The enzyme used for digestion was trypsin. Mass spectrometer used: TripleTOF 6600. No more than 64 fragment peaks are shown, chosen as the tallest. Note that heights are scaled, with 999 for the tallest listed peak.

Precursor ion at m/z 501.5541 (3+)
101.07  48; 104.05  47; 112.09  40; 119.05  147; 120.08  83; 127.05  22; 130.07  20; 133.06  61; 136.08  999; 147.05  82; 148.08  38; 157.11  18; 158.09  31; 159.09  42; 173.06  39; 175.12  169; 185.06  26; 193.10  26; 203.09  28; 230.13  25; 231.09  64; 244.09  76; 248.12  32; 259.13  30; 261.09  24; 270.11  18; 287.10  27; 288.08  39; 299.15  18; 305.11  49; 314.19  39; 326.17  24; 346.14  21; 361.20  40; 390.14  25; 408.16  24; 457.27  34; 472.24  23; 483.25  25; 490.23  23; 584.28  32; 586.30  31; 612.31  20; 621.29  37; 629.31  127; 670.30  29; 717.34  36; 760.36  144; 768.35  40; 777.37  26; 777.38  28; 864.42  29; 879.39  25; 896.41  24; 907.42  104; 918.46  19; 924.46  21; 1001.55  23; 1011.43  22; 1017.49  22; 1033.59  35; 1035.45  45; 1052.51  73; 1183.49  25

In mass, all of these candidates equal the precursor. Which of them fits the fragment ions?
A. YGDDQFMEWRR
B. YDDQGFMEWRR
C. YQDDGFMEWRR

YGDDQFMEWRR, choice A. b and y ions matched: 6 for A, 4 for B and 4 for C.

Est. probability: 99%
Fragment annotation: Imm-Q = 101.07, Imm-M = 104.05, Imm-R-17 = 112.09, Imm-F = 120.08, Imm-Y = 136.08, y1-18 = 157.11, y1-17 = 158.09, Imm-W = 159.09, int GD = 173.06, y1 = 175.12, a2 = 193.10, int DQ = 244.09, int ME = 261.09, int GDD = 288.08, y2-17 = 314.19, y8^2 = 584.28, y10^2 = 670.30, y5-17 = 760.36, y5 = 777.38, y6-17 = 907.42, y6 = 924.46, y7 = 1052.51